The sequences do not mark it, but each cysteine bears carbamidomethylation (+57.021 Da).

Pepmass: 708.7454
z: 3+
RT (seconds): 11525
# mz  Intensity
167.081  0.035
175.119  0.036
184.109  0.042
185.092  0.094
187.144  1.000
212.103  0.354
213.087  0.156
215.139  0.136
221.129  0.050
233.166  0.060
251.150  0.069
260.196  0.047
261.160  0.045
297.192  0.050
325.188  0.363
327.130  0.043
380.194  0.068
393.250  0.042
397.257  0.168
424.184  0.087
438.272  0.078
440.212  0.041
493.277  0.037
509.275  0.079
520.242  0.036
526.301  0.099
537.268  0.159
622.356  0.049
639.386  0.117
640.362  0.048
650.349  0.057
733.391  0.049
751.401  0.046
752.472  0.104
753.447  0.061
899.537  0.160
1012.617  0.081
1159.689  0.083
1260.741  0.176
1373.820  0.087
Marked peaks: y2 +LK (260.196), y3 +H (397.257), y4 +E (526.301), y5 +L (639.386), y6 +L (752.472), y7 +F (899.537), y8 +L (1012.617), y9 +F (1159.689), y10 +T (1260.741), y11 +I (1373.820), b2 +TL (215.139), b7 (751.401), y4-NH3 (509.275), y5-NH3 (622.356), b7-H2O (733.391), a2 (187.144), PN-CO internal (184.109), PD-CO internal (185.092), PN internal (212.103), PD internal (213.087), FL-CO internal (233.166), HL internal (251.150), FL internal (261.160), PNL internal (325.188), DPN internal (327.130), LEH internal (380.194), PDPN internal (424.184), PNLI internal (438.272), DPNL internal (440.212), LLEH internal (493.277), PDPNL internal (537.268), PDPNLI internal (650.349)
Proposed sequence: TLPDPNLITFLFLLEHLK (prob. 0.99)
Mods: none | Chemical formula: C103H162N22O26 | Mass error: +5.3 ppm | Share of listed intensity explained: 92% | Bonds covered: 11 of 17 | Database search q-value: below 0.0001 | Source protein: Active breakpoint cluster region-related protein (ABR, A0ABI8ANQ3) | Residues: 1091-1108 | Organism: Felis catus | Measured neutral mass: 2123.214 Da

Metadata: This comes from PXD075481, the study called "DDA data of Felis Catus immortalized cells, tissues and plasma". The sample was obtained from Felis catus. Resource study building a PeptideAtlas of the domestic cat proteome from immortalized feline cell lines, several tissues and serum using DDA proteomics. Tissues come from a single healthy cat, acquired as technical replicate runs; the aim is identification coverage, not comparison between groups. The protein sample was treated with trypsin for digestion. Instrument = Q Exactive HF; fragmentation = HCD.